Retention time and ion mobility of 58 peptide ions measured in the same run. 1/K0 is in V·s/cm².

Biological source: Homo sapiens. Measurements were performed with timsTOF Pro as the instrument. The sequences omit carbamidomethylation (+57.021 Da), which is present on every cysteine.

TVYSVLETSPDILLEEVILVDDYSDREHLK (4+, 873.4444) RT 106.0 min; 1/K0 = 1.040
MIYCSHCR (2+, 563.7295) RT 14.8 min; 1/K0 = 0.890
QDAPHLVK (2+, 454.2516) RT 18.9 min; 1/K0 = 0.834
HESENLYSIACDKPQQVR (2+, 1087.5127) RT 39.3 min; 1/K0 = 1.177
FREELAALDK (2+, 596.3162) RT 39.7 min; 1/K0 = 0.920
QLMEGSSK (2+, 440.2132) RT 8.9 min; 1/K0 = 0.780
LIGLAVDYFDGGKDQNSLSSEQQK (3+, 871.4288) RT 69.8 min; 1/K0 = 0.985
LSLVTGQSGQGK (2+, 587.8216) RT 31.8 min; 1/K0 = 0.902
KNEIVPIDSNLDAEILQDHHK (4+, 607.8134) RT 58.9 min; 1/K0 = 0.856
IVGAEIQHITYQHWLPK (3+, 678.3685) RT 61.0 min; 1/K0 = 0.945
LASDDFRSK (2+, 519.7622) RT 30.6 min; 1/K0 = 0.829
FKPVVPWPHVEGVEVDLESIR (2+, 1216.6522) RT 83.4 min; 1/K0 = 1.309
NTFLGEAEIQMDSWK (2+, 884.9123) RT 80.9 min; 1/K0 = 1.097
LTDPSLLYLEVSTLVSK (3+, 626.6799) RT 103.0 min; 1/K0 = 0.946
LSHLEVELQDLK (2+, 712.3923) RT 54.9 min; 1/K0 = 1.013
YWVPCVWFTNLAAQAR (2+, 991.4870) RT 100.2 min; 1/K0 = 1.182
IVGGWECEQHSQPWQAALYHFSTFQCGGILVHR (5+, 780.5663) RT 84.0 min; 1/K0 = 1.008
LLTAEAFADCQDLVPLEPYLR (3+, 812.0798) RT 98.8 min; 1/K0 = 1.067
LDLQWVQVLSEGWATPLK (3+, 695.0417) RT 107.1 min; 1/K0 = 0.962
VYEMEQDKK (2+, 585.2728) RT 14.5 min; 1/K0 = 0.903
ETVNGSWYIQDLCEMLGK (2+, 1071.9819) RT 101.9 min; 1/K0 = 1.213
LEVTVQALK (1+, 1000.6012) RT 48.6 min; 1/K0 = 1.133
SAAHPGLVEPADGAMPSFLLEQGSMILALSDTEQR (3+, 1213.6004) RT 104.7 min; 1/K0 = 1.154
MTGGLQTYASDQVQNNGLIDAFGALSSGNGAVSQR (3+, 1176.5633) RT 89.9 min; 1/K0 = 1.117
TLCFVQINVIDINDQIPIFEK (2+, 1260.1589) RT 104.8 min; 1/K0 = 1.314
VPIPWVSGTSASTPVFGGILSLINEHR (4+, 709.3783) RT 106.3 min; 1/K0 = 1.009
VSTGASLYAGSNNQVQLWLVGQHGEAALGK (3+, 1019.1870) RT 75.3 min; 1/K0 = 1.252
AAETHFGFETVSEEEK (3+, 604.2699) RT 44.7 min; 1/K0 = 0.832
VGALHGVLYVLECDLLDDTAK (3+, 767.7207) RT 100.3 min; 1/K0 = 0.913
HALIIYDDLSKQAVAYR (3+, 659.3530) RT 58.7 min; 1/K0 = 0.948
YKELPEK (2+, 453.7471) RT 14.6 min; 1/K0 = 0.790
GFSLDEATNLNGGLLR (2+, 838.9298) RT 77.0 min; 1/K0 = 1.088
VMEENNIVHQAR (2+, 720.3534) RT 27.8 min; 1/K0 = 1.032
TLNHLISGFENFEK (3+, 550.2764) RT 64.9 min; 1/K0 = 0.822
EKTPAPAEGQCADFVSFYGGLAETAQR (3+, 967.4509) RT 72.3 min; 1/K0 = 1.049
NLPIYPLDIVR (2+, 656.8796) RT 83.2 min; 1/K0 = 0.950
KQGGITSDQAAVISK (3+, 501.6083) RT 28.0 min; 1/K0 = 0.777
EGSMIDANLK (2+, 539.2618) RT 39.1 min; 1/K0 = 0.862
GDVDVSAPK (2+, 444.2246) RT 24.2 min; 1/K0 = 0.795
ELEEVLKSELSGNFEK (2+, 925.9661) RT 69.4 min; 1/K0 = 1.172
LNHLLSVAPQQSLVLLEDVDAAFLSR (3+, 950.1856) RT 107.0 min; 1/K0 = 1.027
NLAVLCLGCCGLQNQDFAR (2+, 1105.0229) RT 77.2 min; 1/K0 = 1.225
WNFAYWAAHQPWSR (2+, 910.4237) RT 76.3 min; 1/K0 = 1.167
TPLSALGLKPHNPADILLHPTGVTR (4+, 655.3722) RT 70.3 min; 1/K0 = 0.945
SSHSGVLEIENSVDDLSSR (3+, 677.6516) RT 58.5 min; 1/K0 = 0.887
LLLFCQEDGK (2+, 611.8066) RT 56.9 min; 1/K0 = 0.935
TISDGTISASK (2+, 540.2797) RT 26.2 min; 1/K0 = 0.858
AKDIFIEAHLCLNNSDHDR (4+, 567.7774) RT 48.9 min; 1/K0 = 0.853
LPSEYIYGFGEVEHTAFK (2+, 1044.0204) RT 74.3 min; 1/K0 = 1.280
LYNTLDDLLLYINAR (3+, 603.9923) RT 102.8 min; 1/K0 = 0.887
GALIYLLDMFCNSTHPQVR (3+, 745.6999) RT 100.3 min; 1/K0 = 0.951
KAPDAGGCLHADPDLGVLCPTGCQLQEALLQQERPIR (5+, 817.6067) RT 76.3 min; 1/K0 = 1.059
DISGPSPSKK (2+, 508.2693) RT 11.3 min; 1/K0 = 0.824
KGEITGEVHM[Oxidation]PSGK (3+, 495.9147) RT 18.5 min; 1/K0 = 0.812
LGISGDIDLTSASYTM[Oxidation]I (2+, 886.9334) RT 89.4 min; 1/K0 = 1.110
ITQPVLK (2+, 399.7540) RT 29.7 min; 1/K0 = 0.773
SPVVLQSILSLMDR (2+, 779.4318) RT 104.1 min; 1/K0 = 1.039
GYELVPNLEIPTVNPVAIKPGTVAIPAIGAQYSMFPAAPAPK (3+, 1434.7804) RT 104.9 min; 1/K0 = 1.269